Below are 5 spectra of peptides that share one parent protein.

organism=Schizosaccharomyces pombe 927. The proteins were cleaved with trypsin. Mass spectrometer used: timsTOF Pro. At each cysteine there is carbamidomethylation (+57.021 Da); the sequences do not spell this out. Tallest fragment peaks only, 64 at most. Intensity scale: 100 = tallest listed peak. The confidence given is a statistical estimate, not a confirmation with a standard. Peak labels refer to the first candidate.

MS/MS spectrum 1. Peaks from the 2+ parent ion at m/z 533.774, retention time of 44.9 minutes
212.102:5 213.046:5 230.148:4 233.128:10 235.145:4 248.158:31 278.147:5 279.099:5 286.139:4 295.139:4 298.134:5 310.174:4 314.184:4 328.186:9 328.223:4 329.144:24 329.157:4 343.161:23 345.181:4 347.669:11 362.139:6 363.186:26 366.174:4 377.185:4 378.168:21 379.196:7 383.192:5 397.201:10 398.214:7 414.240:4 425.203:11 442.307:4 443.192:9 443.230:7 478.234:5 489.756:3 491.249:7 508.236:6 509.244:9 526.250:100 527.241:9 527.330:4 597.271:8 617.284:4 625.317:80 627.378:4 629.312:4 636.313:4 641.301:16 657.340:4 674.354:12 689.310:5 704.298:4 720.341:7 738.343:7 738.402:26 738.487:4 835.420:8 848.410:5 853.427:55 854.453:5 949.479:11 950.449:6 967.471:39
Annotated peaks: y2 +TK = 248.158 | y3 +D = 363.186 | y4 +Y = 526.250 | y5 +V = 625.317 | y6 +L = 738.402 | y7 +D = 853.427 | y8 +N = 967.471 | b3 +VND = 329.144 | y2-18 = 230.148 | y4-18 = 508.236 | y7-18 = 835.420 | y8-17 = 950.449 | b4-17 = 425.203 | internal YD = 279.099 | internal DLV = 328.186 | internal NDL = 343.161 | internal VYD = 378.168 | internal DLVY = 491.249
ID: VNDLVYDTK
Match probability: 99%

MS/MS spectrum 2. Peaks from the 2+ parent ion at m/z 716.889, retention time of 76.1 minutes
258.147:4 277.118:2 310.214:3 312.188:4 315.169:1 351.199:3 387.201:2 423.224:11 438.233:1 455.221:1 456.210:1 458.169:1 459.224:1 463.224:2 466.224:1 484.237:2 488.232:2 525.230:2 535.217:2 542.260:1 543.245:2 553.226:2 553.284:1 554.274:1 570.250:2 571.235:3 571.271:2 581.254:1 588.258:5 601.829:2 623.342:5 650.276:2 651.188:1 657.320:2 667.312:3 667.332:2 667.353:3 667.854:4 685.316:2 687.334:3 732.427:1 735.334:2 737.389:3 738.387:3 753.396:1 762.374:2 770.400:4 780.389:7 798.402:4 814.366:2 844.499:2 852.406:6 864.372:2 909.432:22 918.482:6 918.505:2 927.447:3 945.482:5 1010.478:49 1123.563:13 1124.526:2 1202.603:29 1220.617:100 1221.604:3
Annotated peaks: y3 +FEK = 423.224 | y5 +SI = 623.342 | y6 +N = 737.389 | y7 +D = 852.406 | y8 +G = 909.432 | y8^2 = 455.221 | y9 +T = 1010.478 | y10 +L = 1123.563 | y11 +P = 1220.617 | y12^2 +L = 667.353 | b3 +VLP = 310.214 | y2-18 = 258.147 | y10-18^2 = 553.284 | y11-18 = 1202.603 | internal FE = 277.118 | internal NSI = 315.169 | y12^2 13C = 667.854
ID: VLPLTGDNSIFEK
Match probability: 99%

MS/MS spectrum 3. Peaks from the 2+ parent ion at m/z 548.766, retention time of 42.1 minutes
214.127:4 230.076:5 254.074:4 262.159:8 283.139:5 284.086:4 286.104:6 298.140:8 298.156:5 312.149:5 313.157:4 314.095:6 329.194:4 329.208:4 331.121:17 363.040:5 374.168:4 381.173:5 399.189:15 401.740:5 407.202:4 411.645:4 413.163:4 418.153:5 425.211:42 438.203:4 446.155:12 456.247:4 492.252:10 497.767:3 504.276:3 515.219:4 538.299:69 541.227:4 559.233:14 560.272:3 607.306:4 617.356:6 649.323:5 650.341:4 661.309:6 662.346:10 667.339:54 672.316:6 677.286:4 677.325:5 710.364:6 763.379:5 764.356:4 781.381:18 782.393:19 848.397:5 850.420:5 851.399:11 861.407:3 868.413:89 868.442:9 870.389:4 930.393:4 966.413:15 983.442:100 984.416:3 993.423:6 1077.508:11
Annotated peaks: y3 +YSR = 425.211 | y4 +I = 538.299 | y5 +E = 667.339 | y6 +N = 781.381 | y7 +S = 868.413 | y8 +D = 983.442 | b5 = 559.233 | b6 +I = 672.316 | y3-18 = 407.202 | y5-18 = 649.323 | y6-18 = 763.379 | y6-17 = 764.356 | y8-17 = 966.413 | b3-18 = 298.140 | b4-17 = 413.163 | b5-18 = 541.227 | internal SNE = 331.121
ID: IDSNEIYSR
Match probability: 99%

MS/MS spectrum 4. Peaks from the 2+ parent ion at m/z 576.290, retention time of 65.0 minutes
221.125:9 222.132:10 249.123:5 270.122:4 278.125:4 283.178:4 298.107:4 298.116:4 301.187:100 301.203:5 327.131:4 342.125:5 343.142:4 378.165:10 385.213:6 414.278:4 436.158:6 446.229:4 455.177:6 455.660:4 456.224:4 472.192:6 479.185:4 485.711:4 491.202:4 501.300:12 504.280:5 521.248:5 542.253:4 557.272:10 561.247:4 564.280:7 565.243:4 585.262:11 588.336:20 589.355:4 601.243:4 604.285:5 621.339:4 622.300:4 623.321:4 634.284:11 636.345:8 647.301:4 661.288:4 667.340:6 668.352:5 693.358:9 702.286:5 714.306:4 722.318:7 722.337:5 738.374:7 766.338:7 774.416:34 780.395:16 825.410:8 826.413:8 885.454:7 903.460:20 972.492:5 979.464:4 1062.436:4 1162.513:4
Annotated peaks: y3 +PGK = 301.187 | y4 +I = 414.278 | y5 +S = 501.300 | y6 +S = 588.336 | y7 +W = 774.416 | y8 +E = 903.460 | b2 +TF = 249.123 | b3 +E = 378.165 | y3-18 = 283.178 | y8-18 = 885.454 | a2 = 221.125
ID: TFEWSSIPGK
Match probability: 99%

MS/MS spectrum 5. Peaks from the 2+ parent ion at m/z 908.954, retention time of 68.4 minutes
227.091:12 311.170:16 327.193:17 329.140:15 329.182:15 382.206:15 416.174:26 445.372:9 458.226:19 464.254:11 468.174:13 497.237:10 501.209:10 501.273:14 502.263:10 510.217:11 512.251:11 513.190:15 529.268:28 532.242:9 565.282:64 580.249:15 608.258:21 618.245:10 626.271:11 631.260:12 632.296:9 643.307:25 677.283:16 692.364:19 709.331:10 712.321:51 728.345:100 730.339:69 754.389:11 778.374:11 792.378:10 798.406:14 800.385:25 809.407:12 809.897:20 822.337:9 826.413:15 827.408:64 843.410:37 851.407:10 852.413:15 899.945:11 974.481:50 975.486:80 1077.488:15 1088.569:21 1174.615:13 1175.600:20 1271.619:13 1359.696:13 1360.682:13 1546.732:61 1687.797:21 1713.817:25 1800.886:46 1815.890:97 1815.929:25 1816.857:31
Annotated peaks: y5 = 565.282 | y6 +Y = 728.345 | y7 +V = 827.408 | y8 +F = 974.481 | y10 +SI = 1174.615 | y12 +AN = 1359.696 | y15^2 +SQE = 852.413 | b3 +ISQ = 329.182 | b4 +E = 458.226 | b5 +A = 529.268 | b6 +N = 643.307 | b7 +S = 730.339 | b8 +I = 843.410 | y7-18 = 809.407 | y11-17 = 1271.619 | y14-17^2 = 800.385 | b3-18 = 311.170 | b6-17 = 626.271 | b7-18 = 712.321 | prec-18^2 = 899.945
ID: ISQEANSIFVYTSETK
Match probability: 99%

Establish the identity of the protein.
ER membrane protein complex subunit 1 (emc1, O13981).

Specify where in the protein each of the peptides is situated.
VNDLVYDTK (41-49), TFEWSSIPGK (245-254), VLPLTGDNSIFEK (543-555), ISQEANSIFVYTSETK (556-571), IDSNEIYSR (707-715).

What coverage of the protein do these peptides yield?
57/885 residues (6%).